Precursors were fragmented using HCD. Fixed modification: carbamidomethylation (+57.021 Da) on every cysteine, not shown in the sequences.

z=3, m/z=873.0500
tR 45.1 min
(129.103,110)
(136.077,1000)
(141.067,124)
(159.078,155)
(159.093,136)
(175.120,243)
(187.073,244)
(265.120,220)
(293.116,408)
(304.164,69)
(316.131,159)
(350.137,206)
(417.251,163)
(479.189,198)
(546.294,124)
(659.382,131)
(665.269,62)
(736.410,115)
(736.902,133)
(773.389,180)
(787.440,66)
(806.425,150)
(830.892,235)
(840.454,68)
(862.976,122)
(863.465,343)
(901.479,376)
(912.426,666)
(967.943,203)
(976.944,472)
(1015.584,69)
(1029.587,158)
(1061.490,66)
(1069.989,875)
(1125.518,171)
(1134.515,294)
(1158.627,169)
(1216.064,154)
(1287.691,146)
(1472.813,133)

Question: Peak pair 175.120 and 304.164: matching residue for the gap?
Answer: A difference of 129.044 is observed; it matches glutamate (E), residue mass 129.043.

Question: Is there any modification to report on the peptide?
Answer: Negative.

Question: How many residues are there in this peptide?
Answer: Residue count: 20.

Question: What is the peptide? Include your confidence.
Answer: GEYEWEYDEEEEKNQLEIER - firm

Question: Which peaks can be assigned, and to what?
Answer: 136.077 = imm. Y | 159.078 = a2 | 159.093 = imm. W | 175.120 = y1 | 187.073 = b2 | 265.120 = int(EY-CO) | 293.116 = int(EY) | 304.164 = y2 | 316.131 = int(EW) | 350.137 = b3 | 417.251 = y3 | 479.189 = b4 | 546.294 = y4 | 659.382 = y5 | 665.269 = b5 | 773.389 = y12²⁺ | 787.440 = y6 | 830.892 = y13²⁺ | 901.479 = y7 | 912.426 = y14²⁺ | 967.943 = y15-H2O²⁺ | 976.944 = y15²⁺ | 1029.587 = y8 | 1061.490 = y16-NH3²⁺ | 1069.989 = y16²⁺ | 1125.518 = y17-H2O²⁺ | 1134.515 = y17²⁺ | 1158.627 = y9 | 1216.064 = y18²⁺

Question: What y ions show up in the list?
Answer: y1, y2, y3, y4, y5, y6, y7, y8, y9, y12, y13, y14, y15, y16, y17 and y18.

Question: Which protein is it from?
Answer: Spliceosome associated factor 3, U4/U6 recycling protein (SART3, Q15020), residues 81 to 100.

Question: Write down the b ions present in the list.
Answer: b2, b3, b4 and b5.

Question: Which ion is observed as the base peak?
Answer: That's imm. Y at m/z 136.077, in other words the immonium ion of tyrosine.